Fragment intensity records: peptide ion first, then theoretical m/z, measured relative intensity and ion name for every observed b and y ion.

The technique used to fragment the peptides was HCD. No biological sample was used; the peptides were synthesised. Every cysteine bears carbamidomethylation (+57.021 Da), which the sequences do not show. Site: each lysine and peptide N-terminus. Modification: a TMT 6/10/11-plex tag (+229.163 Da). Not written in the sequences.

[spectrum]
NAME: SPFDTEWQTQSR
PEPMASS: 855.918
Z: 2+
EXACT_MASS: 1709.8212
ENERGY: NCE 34
#mass/charge,norm. int. [%],annotation
175.119,19,y1
262.151,6,y2
317.202,100,b1
390.210,6,y3
491.257,9,y4
561.323,6,b3
619.316,9,y5
676.350,56,b4
777.398,9,b5
805.395,28,y6
906.441,34,b6
934.438,6,y7
1035.485,47,y8
1092.520,9,b7
1150.512,9,y9
1220.578,6,b8
1297.581,3,y10
1394.634,25,y11

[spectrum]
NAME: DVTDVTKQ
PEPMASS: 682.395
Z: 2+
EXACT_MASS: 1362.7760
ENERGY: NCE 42
#mass/charge,norm. int. [%],annotation
345.197,82,b1
444.266,25,b2
504.334,23,y2
545.313,13,b3
605.382,28,y3
609.361,8,b7^2+
660.340,100,b4
704.450,22,y4
759.409,22,b5
819.477,9,y5
860.456,24,b6
920.525,8,y6
1019.593,8,y7

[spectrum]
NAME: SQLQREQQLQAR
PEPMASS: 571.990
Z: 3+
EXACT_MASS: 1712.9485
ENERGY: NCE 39
#mass/charge,norm. int. [%],annotation
175.119,100,y1
246.156,25,y2
317.202,19,b1
374.215,29,y3
421.756,23,b5^2+
445.261,81,b2
486.277,18,b6^2+
487.299,34,y4
514.783,6,y8^2+
550.307,39,b7^2+
558.345,57,b3
578.813,8,y9^2+
614.336,79,b8^2+
615.357,32,y5
635.355,7,y10^2+
670.878,33,b9^2+
686.403,17,b4
699.384,8,y11^2+
734.907,40,b10^2+
743.416,37,y6
770.426,23,b11^2+
872.458,17,y7

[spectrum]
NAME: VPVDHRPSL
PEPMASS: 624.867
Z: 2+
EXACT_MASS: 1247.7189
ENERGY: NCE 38
#mass/charge,norm. int. [%],annotation
110.071,6,imm(H)
219.134,2,y2
316.187,6,y3
329.239,67,b1
389.226,2,b5^2+
426.291,2,b2
460.751,3,y8^2+
467.277,7,b6^2+
472.288,3,y4
525.360,4,b3
559.319,1,b8^2+
609.347,100,y5
640.387,53,b4
724.374,3,y6
777.446,3,b5
920.495,34,y8

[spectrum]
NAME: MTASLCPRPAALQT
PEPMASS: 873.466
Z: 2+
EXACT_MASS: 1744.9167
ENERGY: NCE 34
#mass/charge,norm. int. [%],annotation
248.124,11,y2
361.208,100,y3
462.258,56,b2
533.295,42,b3
573.802,43,b8^2+
600.335,22,y6
620.328,50,b4
657.847,6,b10^2+
693.364,23,y13^2+
733.412,47,b5
749.907,32,b12^2+
756.436,3,y7
813.937,94,b13^2+
853.489,50,y8
893.442,90,b6
990.495,4,b7
1013.520,34,y9
1126.604,19,y10
1146.596,4,b8
1213.636,42,y11
1284.673,41,y12
1385.721,80,y13
1498.807,6,b12